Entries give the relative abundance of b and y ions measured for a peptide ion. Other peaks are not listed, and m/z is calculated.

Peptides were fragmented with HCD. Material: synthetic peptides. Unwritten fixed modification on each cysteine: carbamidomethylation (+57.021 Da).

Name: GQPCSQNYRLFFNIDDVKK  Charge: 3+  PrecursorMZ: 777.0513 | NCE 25
147.113	14	y1
186.087	229	b2
275.208	13	y2
283.140	4	b3
374.276	26	y3
489.303	16	y4
546.238	4	b9 2+
604.330	7	y5
676.314	6	b11 2+
697.893	12	y11 2+
779.425	6	y12 2+
831.457	7	y7
836.446	14	y13 2+
900.476	13	y14 2+
943.992	73	y15 2+
978.525	19	y8
1024.007	39	y16 2+
1072.533	999	y17 2+

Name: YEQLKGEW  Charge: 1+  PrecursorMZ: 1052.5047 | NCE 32
205.097	31	y1
293.113	289	b2
421.172	999	b3
519.256	496	y4
534.256	212	b4
632.340	145	y5
662.351	31	b5
719.372	198	b6
760.399	52	y6
848.415	193	b7

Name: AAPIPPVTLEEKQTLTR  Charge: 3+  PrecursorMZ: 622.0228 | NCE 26
143.081	24	b2
175.119	2	y1
240.134	41	b3
276.167	1	y2
353.218	15	b4
389.251	2	y3
438.251	8	y7 2+
490.298	3	y4
618.357	5	y5
659.372	3	y11 2+
707.899	47	y12 2+
746.452	2	y6
756.425	999	y13 2+
812.967	31	y14 2+
861.493	79	y15 2+
875.495	3	y7
1004.537	5	y8
1218.669	5	y10
1414.790	2	y12

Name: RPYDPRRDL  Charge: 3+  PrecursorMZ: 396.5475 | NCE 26
132.102	2	y1
254.161	5	b2
280.169	3	y4 2+
328.696	999	y5 2+
403.230	3	y3
417.224	5	b3
532.251	511	b4

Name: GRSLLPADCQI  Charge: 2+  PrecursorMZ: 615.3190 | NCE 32
132.102	27	y1
214.130	20	b2
260.160	51	y2
264.169	4	b5 2+
312.695	46	b6 2+
348.214	23	b7 2+
405.727	28	b8 2+
414.246	138	b4
420.191	42	y3
485.742	20	b9 2+
527.330	999	b5
535.218	8	y4
549.772	10	b10 2+
606.255	2	y5
624.383	30	b6
695.420	169	b7
703.308	191	y6
810.447	465	b8
816.392	10	y7
970.477	90	b9
1098.536	42	b10

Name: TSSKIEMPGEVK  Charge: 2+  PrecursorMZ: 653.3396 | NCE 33
147.113	420	y1
189.087	177	b2
246.181	524	y2
276.119	15	b3
375.224	34	y3
404.214	161	b4
432.245	79	y4
515.784	212	y9 2+
517.298	315	b5
529.298	999	y5
530.753	32	b10 2+
559.300	288	y10 2+
602.816	188	y11 2+
646.341	175	b6
660.339	411	y6
777.381	213	b7
789.381	764	y7
874.434	31	b8
902.465	837	y8
931.455	45	b9
1030.560	112	y9
1060.498	197	b10
1117.592	133	y10
1159.566	67	b11

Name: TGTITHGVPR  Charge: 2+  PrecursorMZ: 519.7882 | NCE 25
159.076	119	b2
175.119	205	y1
260.124	264	b3
272.172	419	y2
283.164	91	y5 2+
333.688	238	y6 2+
371.240	72	y3
373.208	89	b4
390.230	269	y7 2+
428.262	639	y4
440.754	445	y8 2+
469.264	139	y9 2+
474.256	112	b5
565.320	843	y5
611.315	157	b6
666.368	999	y6
668.336	67	b7
767.405	341	b8
779.452	253	y7

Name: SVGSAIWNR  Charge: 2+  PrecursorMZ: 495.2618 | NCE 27
175.119	21	y1
187.108	242	b2
244.129	50	b3
289.162	24	y2
294.666	6	y4 2+
330.185	6	y5 2+
331.161	16	b4
373.701	5	y6 2+
402.198	21	b5
451.746	8	y8 2+
475.241	167	y3
515.282	6	b6
588.325	142	y4
659.362	124	y5
746.394	83	y6
803.416	999	y7
902.484	3	y8